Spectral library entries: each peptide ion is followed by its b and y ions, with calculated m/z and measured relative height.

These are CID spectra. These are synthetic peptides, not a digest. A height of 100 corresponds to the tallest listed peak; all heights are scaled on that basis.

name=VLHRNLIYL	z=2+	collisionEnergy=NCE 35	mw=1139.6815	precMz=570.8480
m/z (Th)	Rel. Int.	label
295.165	32	y2
310.685	1	b5++
350.219	2	b3
367.227	16	b6++
408.249	2	y3
423.769	36	b7++
464.772	29	y7++
505.301	100	b8++
521.333	3	y4
733.447	11	b6
791.477	3	y6
846.531	65	b7
928.536	5	y7
1009.594	2	b8

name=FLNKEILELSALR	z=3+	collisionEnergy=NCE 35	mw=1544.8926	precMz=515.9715
m/z (Th)	Rel. Int.	label
175.119	6	y1
223.640	1	y4++
252.152	1	b4++
261.160	15	b2
280.182	9	y5++
288.203	18	y2
316.674	1	b5++
344.703	8	y6++
359.240	43	y3
373.216	5	b6++
375.203	2	b3
401.245	13	y7++
429.758	39	b7++
446.272	100	y4
457.787	6	y8++
494.279	64	b8++
503.298	17	b4
522.308	1	y9++
550.821	57	b9++
559.356	51	y5
586.356	4	y10++
594.337	31	b10++
629.856	11	b11++
632.340	6	b5
643.377	54	y11++
686.398	7	b12++
688.399	39	y6
699.919	5	y12++
745.424	21	b6
801.483	4	y7
858.508	14	b7
987.551	15	b8

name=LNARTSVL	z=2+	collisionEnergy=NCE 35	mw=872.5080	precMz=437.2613
m/z (Th)	Rel. Int.	label
132.102	19	y1
228.134	19	b2
231.170	10	y2
288.179	3	y5++
299.171	5	b3
318.202	2	y3
322.180	4	b6++
371.714	81	b7++
380.719	19	y7++
419.250	20	y4
455.272	8	b4
556.320	14	b5
575.351	8	y5
643.352	16	b6
646.388	40	y6
742.421	100	b7
760.431	12	y7

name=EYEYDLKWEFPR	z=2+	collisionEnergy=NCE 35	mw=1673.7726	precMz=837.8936
m/z (Th)	Rel. Int.	label
272.172	6	y2
293.113	4	b2
419.240	26	y3
422.156	4	b3
488.274	9	y7++
545.788	2	y8++
548.283	24	y4
627.319	28	y9++
691.841	17	y10++
700.246	7	b5
702.311	4	b10++
734.362	100	y5
773.372	24	y11++
813.330	13	b6
862.457	41	y6
941.425	4	b7
975.541	43	y7
1090.568	28	y8
1127.504	7	b8
1253.631	19	y9
1256.547	13	b9
1382.674	7	y10
1403.615	6	b10

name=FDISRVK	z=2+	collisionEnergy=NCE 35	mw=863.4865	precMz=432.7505
m/z (Th)	Rel. Int.	label
147.113	8	y1
246.181	4	y2
263.103	47	b2
301.703	97	y5++
359.216	27	y6++
376.187	14	b3
402.282	11	y3
463.219	1	b4
489.314	74	y4
602.398	100	y5
619.320	9	b5
717.425	23	y6
718.388	28	b6

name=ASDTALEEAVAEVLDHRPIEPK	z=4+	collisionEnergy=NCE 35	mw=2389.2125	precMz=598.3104
m/z (Th)	Rel. Int.	label
244.166	3	y2
375.151	2	b4
438.756	2	y7++
446.188	3	b5
468.593	1	y12+++
501.616	1	y13+++
552.812	1	y9++
559.272	2	b6
568.309	3	y15+++
583.345	3	y5
611.323	4	y16+++
649.018	25	y17+++
666.867	4	y11++
672.697	19	y18+++
702.386	4	y12++
706.379	22	y19+++
716.359	5	b20+++
739.446	17	y6
744.722	100	y20+++
751.920	4	y13++
787.438	3	y14++
851.960	5	y15++
888.395	1	b9
916.481	5	y16++
973.023	2	y17++
1008.542	2	y18++